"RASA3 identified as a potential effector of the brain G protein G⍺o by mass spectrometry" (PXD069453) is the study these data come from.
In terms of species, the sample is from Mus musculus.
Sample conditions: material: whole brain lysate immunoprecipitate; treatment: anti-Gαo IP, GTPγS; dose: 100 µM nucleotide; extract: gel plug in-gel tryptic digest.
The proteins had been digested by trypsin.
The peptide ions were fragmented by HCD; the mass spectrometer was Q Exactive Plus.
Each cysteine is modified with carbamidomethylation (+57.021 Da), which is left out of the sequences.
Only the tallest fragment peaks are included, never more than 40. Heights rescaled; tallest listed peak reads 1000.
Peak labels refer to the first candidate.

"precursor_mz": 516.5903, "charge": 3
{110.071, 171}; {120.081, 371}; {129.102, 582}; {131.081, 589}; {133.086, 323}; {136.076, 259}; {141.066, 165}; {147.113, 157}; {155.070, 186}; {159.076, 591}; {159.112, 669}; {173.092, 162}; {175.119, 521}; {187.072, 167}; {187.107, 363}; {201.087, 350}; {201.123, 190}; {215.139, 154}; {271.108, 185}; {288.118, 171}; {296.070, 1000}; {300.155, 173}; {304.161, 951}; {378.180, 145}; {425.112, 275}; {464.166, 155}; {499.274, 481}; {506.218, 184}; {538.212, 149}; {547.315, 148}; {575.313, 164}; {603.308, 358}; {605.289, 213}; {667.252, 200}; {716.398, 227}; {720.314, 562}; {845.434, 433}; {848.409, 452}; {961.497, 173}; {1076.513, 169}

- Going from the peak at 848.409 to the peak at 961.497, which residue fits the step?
  Between the peaks lies a gap of 113.088, matching leucine or isoleucine (L/I), for which the residue mass is 113.084.

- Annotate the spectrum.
  131.081 (a2), 141.066 (b2-H2O), 159.076 (b2), 175.119 (y1), 288.118 (internal SAE), 304.161 (y2), 506.218 (y4), 605.289 (y5), 720.314 (y6), 848.409 (y7), 961.497 (y8), 1076.513 (y9)

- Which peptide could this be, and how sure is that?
    ASAELDIKDVSDER, 0.99

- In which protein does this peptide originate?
  Microtubule-associated protein 1B (Map1b, P14873), residues 1232 to 1245.

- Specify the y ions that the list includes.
  y1, y2, y4, y5, y6, y7, y8 and y9.